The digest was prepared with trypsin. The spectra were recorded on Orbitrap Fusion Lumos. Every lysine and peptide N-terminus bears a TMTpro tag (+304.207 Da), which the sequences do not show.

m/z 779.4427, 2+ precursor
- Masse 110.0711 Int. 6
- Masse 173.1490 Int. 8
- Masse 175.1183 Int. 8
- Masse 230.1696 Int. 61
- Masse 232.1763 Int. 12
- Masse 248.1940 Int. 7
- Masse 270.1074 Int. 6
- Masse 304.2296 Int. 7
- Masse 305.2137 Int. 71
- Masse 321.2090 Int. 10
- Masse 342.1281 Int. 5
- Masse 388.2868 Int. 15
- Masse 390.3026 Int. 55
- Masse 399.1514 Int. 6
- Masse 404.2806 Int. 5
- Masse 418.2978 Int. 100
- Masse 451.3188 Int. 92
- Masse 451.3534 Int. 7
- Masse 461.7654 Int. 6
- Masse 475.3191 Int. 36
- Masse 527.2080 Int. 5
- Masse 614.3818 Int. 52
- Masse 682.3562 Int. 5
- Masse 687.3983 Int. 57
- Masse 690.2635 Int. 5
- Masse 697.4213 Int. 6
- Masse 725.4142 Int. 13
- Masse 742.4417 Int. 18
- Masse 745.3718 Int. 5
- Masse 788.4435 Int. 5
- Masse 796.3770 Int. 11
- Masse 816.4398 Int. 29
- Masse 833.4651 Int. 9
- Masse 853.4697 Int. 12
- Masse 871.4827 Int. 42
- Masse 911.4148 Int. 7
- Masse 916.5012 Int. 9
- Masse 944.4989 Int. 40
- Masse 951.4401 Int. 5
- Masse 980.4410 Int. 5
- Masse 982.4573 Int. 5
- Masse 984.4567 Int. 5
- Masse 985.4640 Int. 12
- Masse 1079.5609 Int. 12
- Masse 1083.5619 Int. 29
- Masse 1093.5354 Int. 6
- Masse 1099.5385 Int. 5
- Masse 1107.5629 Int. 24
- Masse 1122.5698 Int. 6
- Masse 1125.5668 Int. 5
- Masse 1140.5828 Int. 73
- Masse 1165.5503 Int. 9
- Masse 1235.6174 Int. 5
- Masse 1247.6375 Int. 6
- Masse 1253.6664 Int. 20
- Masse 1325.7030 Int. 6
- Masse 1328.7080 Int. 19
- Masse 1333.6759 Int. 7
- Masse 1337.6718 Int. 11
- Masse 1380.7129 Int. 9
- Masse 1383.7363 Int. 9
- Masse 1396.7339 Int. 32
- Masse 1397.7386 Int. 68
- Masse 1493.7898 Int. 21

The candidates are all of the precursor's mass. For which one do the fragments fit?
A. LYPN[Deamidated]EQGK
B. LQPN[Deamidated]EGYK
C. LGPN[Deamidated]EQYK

C fits best. The b and y ion matches total 4 for A, 6 for B and 12 for C.

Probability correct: 99%
Fragment assignments: y1+ 451.32; y2+ 614.38; y3+ 742.44; y4+ 871.48; y6+ 1083.56; y7+ 1140.58; b1+ 418.30; b2+ 475.32; b4+ 687.40; b5+ 816.44; b6+ 944.50; b7+ 1107.56; y3-NH3+ 725.41; y4-H2O+ 853.47; y7-H2O+ 1122.57; a1+ 390.30; a5+ 788.44; a6+ 916.50; a7+ 1079.56; int GPN[Deamidated] 270.11; int PN[Deamidated]E 342.13; int GPN[Deamidated]E 399.15; tag ion 305.21